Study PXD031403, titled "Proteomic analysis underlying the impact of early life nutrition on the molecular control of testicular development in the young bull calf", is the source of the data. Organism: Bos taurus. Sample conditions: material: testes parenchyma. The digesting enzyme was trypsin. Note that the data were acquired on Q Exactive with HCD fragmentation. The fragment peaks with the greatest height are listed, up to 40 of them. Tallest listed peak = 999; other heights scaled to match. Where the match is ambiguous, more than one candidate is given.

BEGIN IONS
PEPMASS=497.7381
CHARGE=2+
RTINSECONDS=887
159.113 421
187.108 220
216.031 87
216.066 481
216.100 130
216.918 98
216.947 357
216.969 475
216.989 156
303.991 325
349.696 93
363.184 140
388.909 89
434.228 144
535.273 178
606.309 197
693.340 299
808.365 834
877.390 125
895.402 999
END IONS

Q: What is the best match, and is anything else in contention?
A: VSDSATASEK
Estimated confidence: high, 99%
Other possibilities: none

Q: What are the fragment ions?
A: 159.11 (a2) | 187.11 (b2) | 363.18 (y3) | 434.23 (y4) | 535.27 (y5) | 606.31 (y6) | 693.34 (y7) | 808.37 (y8) | 877.39 (y9-H2O) | 895.40 (y9)

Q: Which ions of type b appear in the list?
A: b2.

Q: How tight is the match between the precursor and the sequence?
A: We calculate m/z 497.7380, so the error is +0.2 ppm.

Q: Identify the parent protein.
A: Golgi reassembly stacking protein 2 (GORASP2, A0A3Q1MS08), residues 459 to 468.